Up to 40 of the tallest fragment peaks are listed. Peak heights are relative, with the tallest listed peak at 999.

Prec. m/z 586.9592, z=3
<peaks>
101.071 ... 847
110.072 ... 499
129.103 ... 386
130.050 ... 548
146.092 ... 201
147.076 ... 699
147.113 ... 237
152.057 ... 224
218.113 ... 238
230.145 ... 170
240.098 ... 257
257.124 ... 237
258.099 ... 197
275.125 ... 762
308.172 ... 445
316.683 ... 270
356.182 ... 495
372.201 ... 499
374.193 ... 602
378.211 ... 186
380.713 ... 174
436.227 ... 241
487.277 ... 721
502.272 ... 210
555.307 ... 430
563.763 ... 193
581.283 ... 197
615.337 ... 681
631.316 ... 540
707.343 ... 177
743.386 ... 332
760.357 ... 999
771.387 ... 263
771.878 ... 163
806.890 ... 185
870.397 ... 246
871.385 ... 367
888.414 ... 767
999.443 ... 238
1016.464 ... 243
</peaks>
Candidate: HHVLQQQQEERQAQ, near certain
Mods: none
Elemental formula: C72H115N27O25
Calculated monoisotopic mass: 1757.8557 Da
Precursor mass error: +0.0 ppm
Termini: one end was not made by the enzyme
Explained peaks: y6 = 760.357, Imm-Q = 101.071, y7 = 888.414, b2 = 275.125, b4 = 487.277, y1 = 147.076, b5 = 615.337, b3 = 374.193, y1-NH3 = 130.050, y5 = 631.316, Imm-H = 110.072, b6^2+ = 372.201, b3-H2O = 356.182, b5^2+ = 308.172, y7-NH3 = 871.385, b6 = 743.386, b12^2+ = 771.387, y7-H2O = 870.397, y8 = 1016.464, b7^2+ = 436.227, y8-NH3 = 999.443, y2 = 218.113, internal QQ = 257.124, y4 = 502.272, prec-NH3^3+ = 581.283, y9-H2O^2+ = 563.763, b13^2+ = 806.890, b11^2+ = 707.343

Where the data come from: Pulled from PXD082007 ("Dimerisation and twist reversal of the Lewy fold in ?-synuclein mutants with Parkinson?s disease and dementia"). Origin (species): Homo sapiens. The sample: material: brain; extract: sarkosyl-insoluble fraction; method: label-free LC-MS/MS, Q Exactive Plus. Proteins were digested with trypsin. MS/MS fragmentation: HCD.